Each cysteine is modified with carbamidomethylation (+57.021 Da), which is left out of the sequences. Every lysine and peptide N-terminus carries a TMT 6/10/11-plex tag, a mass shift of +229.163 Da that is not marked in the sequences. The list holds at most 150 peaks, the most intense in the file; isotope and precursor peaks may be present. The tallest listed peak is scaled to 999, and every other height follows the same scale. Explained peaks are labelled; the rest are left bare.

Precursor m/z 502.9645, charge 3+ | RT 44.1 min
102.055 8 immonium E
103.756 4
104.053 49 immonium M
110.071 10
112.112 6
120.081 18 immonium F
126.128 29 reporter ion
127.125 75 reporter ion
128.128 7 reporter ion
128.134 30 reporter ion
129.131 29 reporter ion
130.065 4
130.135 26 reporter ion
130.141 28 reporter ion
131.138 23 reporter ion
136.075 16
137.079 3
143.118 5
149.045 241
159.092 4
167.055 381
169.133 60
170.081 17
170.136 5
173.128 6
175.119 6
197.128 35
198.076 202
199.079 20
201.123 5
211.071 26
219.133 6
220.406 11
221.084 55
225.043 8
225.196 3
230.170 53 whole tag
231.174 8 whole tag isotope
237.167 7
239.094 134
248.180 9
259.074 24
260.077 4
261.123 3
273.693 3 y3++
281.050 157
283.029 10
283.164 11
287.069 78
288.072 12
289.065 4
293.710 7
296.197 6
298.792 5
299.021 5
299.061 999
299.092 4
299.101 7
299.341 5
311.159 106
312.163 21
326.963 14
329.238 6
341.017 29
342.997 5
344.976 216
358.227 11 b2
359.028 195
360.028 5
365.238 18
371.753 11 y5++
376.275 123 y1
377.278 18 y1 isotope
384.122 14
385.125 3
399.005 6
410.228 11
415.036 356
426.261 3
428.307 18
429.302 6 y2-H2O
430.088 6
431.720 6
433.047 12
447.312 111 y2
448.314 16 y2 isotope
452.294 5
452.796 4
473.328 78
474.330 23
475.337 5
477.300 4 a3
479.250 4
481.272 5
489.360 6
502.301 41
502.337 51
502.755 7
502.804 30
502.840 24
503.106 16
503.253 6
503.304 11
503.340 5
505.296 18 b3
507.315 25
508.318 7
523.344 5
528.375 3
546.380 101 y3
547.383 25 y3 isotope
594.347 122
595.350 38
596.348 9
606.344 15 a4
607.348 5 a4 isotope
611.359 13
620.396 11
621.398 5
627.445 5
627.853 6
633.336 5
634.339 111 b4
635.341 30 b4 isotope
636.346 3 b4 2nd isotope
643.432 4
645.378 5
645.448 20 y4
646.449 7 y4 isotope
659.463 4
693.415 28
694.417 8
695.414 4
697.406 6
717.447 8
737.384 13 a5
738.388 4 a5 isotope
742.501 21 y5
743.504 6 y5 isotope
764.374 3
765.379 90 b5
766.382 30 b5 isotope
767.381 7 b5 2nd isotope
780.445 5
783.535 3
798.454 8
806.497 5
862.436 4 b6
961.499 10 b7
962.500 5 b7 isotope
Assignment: GAFEMPVVAK
Probability correct: 99%
Chemical formula: C64[13C]8H117N13[15N]2O17S | Mass error: +2.3 ppm | Explained intensity: 22% | Cleavages seen: 8 of 9 | Precursor neutral mass: 1505.872 Da

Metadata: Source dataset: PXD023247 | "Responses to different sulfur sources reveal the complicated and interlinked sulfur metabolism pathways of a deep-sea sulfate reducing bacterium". The material is from Oceanidesulfovibrio marinus. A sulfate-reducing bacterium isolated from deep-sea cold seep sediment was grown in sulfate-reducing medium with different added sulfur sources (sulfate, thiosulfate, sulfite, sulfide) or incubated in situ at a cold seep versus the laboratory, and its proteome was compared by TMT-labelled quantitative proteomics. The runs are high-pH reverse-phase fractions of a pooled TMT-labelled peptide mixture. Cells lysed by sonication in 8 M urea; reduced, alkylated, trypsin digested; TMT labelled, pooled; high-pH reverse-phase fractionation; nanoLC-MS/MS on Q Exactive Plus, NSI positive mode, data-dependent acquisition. Conditions of this sample: run type: fraction series; strain: CS1; material: cells. Proteolysis: trypsin. Precursors were fragmented using HCD; instrument: Q Exactive Plus.